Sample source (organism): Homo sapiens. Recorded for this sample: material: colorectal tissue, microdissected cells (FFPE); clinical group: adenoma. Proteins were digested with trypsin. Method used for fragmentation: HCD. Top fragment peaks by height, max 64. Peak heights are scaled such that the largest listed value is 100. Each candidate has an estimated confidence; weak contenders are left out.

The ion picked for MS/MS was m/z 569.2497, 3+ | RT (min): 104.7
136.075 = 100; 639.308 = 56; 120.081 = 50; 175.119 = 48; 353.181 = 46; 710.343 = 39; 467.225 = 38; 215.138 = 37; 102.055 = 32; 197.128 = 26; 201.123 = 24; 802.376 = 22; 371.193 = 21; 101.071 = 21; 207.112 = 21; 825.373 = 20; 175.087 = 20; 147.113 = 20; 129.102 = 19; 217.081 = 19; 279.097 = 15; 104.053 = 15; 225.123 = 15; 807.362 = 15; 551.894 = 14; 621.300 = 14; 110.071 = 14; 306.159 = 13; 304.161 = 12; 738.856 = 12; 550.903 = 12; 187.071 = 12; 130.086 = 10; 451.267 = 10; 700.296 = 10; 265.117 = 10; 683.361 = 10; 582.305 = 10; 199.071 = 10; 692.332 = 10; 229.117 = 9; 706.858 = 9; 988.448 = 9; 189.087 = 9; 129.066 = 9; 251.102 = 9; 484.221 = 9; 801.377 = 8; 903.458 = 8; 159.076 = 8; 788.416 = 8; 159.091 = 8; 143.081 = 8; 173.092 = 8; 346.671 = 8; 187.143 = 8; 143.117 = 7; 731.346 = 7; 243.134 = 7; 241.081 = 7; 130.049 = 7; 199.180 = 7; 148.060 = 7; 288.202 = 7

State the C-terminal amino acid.
Arginine (R)

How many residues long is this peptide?
Its length is 14 residues.

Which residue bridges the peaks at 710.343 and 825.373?
A gap of 115.030 fits aspartate (D), residue mass 115.027.

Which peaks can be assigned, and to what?
- imm Y, 136.075
- y5, 639.308
- y1, 175.119
- b3-18, 353.181
- y6, 710.343
- y3, 467.225
- a2, 215.138
- a1, 102.055
- b3, 371.193
- imm Q, 101.071
- y7, 825.373
- internal SE, 217.081
- internal YD, 279.097
- imm M, 104.053
- b2-18, 225.123
- y7-18, 807.362
- y5-18, 621.300
- y2, 304.161
- internal DA, 187.071
- b6-18, 700.296
- internal TY, 265.117
- internal SE-18, 199.071
- y6-18, 692.332
- internal SE-28, 189.087
- internal YD-28, 251.102
- b4-18, 484.221
- internal DA-28, 159.076
- internal AA, 143.081
- internal AT, 173.092
- y6-18^2+, 346.671
- b2, 243.134

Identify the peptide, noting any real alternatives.
#1 EIQMSEYDAATYER | 0.99